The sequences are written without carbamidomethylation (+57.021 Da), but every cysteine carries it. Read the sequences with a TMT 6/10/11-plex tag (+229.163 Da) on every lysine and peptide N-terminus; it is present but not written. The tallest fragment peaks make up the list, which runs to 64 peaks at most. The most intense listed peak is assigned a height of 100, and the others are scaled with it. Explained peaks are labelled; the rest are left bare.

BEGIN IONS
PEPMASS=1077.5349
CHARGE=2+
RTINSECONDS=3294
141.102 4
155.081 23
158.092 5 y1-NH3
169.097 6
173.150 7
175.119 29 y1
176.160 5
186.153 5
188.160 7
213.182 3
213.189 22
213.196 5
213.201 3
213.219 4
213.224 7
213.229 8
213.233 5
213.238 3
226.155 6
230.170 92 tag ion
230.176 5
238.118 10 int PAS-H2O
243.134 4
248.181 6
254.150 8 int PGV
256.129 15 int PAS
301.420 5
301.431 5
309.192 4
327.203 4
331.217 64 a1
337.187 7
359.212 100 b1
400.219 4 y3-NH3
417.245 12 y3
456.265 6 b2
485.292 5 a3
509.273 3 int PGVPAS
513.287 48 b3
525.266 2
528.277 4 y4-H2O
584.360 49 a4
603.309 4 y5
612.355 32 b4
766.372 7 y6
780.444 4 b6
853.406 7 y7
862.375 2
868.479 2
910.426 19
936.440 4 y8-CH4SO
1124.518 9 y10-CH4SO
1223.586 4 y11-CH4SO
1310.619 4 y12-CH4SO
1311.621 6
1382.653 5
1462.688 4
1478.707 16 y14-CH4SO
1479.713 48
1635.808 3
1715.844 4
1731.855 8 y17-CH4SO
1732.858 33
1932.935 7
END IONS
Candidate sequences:
  EPGVPASVSTM(+15.99)SYGELER [99%]
Molecular formula: C89[13C]4H149N22[15N]O33S
Monoisotopic mass: 2153.0513 Da
Share of listed intensity explained: 65%
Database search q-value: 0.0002
Protein: Myosin-14 (Myh14, Q6URW6)
Residues: 223-240
Residues the ladder does not order: P5-A6, S7-M11, G14-E15, L16-E17

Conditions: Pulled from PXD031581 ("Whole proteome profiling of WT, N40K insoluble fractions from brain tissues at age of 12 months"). Sampled organism(s): Mus musculus. Recorded for this sample: run type: fraction series; material: hippocampus; time: 12 months of age; extract: RIPA-insoluble fraction (8 M urea, 2% SDS); tmt mix: wild type and N40K transgenic; fraction: 28. The sample was digested using trypsin. Acquisition: HCD on Q Exactive HF.